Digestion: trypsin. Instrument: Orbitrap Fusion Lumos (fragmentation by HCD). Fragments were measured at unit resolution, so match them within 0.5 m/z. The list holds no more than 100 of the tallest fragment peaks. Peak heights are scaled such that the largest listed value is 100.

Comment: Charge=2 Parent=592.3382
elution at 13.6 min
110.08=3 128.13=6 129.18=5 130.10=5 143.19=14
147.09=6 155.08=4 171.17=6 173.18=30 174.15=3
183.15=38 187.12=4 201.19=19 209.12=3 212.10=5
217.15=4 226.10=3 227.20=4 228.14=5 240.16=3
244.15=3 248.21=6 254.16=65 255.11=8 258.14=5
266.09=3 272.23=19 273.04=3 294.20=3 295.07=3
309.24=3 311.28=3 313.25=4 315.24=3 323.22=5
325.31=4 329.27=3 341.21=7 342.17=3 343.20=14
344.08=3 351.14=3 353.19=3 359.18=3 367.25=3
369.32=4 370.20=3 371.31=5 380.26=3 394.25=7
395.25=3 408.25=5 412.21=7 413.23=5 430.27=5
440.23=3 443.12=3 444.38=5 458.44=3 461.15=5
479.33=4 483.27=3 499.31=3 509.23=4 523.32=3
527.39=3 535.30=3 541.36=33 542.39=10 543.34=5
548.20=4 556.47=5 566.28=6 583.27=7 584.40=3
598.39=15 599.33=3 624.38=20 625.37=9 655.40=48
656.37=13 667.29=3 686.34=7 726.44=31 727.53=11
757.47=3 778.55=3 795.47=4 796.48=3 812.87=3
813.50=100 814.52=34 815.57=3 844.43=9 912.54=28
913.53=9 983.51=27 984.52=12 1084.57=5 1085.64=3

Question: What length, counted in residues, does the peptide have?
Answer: Residues: 13.

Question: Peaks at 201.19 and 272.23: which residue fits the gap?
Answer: They sit 71.04 apart, and that matches alanine (A) (residue mass 71.04).

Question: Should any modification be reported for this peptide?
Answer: None to report.

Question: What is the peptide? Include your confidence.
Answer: VTAVSAGGPPVTK
Est. probability: 0.99

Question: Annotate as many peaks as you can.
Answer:
  147.09 y1
  173.18 a2
  183.15 b2-H2O
  201.19 b2
  244.15 a3
  248.21 y2
  254.16 b3-H2O
  272.23 b3
  329.27 y3-H2O
  343.20 a4
  353.19 b4-H2O
  371.31 b4
  430.27 a5
  440.23 b5-H2O
  444.38 y4
  523.32 y5-H2O
  541.36 y5
  542.39 y5 M+1
  598.39 y6
  599.33 y6 M+1
  655.40 y7
  656.37 y7 M+1
  726.44 y8
  727.53 y8 M+1
  795.47 y9-H2O
  813.50 y9
  814.52 y9 M+1
  912.54 y10
  913.53 y10 M+1
  983.51 y11
  984.52 y11 M+1
  1084.57 y12
  1085.64 y12 M+1